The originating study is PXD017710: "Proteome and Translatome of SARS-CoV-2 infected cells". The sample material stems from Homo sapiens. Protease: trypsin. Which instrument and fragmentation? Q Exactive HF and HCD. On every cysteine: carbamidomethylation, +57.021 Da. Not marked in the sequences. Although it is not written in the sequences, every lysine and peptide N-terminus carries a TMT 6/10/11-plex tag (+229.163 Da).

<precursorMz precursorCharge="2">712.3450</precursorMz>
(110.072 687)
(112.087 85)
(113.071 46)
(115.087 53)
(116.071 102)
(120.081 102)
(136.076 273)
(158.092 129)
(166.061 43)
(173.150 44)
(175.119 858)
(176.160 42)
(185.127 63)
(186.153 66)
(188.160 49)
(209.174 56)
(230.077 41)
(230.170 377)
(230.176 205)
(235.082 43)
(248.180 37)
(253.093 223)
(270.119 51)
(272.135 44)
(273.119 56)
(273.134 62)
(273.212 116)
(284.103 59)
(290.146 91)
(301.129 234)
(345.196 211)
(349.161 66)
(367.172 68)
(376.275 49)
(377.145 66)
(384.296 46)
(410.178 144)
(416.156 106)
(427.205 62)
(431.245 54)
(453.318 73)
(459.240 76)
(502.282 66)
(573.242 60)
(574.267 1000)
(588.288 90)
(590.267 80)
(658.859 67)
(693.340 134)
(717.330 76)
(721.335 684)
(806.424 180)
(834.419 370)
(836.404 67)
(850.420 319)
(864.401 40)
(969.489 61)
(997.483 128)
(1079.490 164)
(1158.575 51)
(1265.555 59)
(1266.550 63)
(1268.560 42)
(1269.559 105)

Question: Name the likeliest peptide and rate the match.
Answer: DNDFIYHDR
Chance of being right: 0.99

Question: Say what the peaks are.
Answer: 175.119 = y1; 290.146 = y2; 427.205 = y3; 590.267 = y4; 850.420 = y6; 1079.490 = y8; 345.196 = b1; 459.240 = b2; 574.267 = b3; 721.335 = b4; 834.419 = b5; 997.483 = b6; 158.092 = y1-NH3; 272.135 = y2-H2O; 273.119 = y2-NH3; 410.178 = y3-NH3; 573.242 = y4-NH3; 431.245 = a2; 693.340 = a4; 806.424 = a5; 969.489 = a6; 230.077 = internal ND; 253.093 = internal HD; 273.134 = internal YH-CO; 301.129 = internal YH; 377.145 = internal NDF; 416.156 = internal YHD; 110.072 = imm. H; 112.087 = imm. R-NH3; 120.081 = imm. F; 136.076 = imm. Y; 230.170 = tag ion

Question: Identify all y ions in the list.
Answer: y1, y2, y3, y4, y6 and y8.